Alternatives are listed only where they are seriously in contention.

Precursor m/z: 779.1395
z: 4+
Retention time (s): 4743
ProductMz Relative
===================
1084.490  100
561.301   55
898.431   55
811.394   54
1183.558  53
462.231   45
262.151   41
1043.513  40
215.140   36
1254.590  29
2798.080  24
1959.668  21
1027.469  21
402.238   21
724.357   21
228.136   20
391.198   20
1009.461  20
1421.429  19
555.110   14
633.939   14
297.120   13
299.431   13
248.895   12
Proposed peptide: TILTEGNEQGVETFLNLAVGESSYVAESR, high
Mods: none | Theoretical neutral mass: 3112.5201 Da | Error: +2.8 ppm | Intensity explained: 80% | Backbone bonds with an ion: 13 of 28 | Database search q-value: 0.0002 | Order not fixed by the main ion series: T1-I2, L3-G10, V11-L17, S28-R29
Assigned peaks:
ion	m/z
b2+	215.140
internal LN	228.136
y2+	262.151
y3+	391.198
y4+	462.231
y5+	561.301
y6+	724.357
y7+	811.394
y8+	898.431
y9-H2O+	1009.461
y9+	1027.469
b10+	1043.513
y10+	1084.490
y11+	1183.558
y12+	1254.590

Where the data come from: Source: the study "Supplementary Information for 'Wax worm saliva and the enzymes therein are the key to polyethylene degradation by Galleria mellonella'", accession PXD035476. organism=Galleria mellonella. The sample: material: saliva; time: larva; medium: beeswax. Protein digestion was performed with trypsin. The measurements were made on Q Exactive HF.